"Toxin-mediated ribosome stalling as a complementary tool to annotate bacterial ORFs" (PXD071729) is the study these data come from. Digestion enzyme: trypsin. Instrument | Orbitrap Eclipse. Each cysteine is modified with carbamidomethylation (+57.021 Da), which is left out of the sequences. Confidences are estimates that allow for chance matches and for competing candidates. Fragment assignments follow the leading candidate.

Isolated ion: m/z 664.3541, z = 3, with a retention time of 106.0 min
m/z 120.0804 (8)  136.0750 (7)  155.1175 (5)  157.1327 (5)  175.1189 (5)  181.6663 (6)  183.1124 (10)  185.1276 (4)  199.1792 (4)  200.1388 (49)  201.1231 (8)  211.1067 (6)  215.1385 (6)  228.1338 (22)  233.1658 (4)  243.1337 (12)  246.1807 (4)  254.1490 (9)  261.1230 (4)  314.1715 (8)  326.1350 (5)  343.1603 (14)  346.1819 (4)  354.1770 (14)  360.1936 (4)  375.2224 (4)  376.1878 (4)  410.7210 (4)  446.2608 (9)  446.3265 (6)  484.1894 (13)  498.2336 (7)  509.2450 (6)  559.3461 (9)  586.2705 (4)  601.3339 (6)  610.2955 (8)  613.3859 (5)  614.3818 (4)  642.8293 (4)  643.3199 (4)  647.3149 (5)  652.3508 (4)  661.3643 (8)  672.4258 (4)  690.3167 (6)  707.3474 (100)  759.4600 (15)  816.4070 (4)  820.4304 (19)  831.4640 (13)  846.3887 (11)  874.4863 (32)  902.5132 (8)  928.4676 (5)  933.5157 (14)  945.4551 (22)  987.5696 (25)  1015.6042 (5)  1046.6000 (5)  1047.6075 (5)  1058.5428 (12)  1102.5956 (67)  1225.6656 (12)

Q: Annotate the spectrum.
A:
y1: 175.12
y4: 346.18
y5: 509.25
y6: 610.30
y7: 707.35
y7(2+): 354.18
y8: 820.43
y8(2+): 410.72
y9: 933.52
y10: 1046.60
b2: 243.13
b5: 586.27
b7: 846.39
b8: 945.46
b9: 1058.54
y7-17: 690.32
a2: 215.14
PYV internal: 360.19
imm Y: 136.08
y10 isotope: 1047.61

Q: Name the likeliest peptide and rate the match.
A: IEVDEPYVLILPTYGGGR
Confidence: 0.99

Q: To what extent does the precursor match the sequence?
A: Since the calculated m/z is 664.3543, the error works out to -0.3 ppm.

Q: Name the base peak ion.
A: The m/z 707.3474 peak is y7, meaning the last 7 residues (PTYGGGR), charge 1+.

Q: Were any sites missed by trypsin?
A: None present.

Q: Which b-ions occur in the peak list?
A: b2, b5, b7, b8 and b9.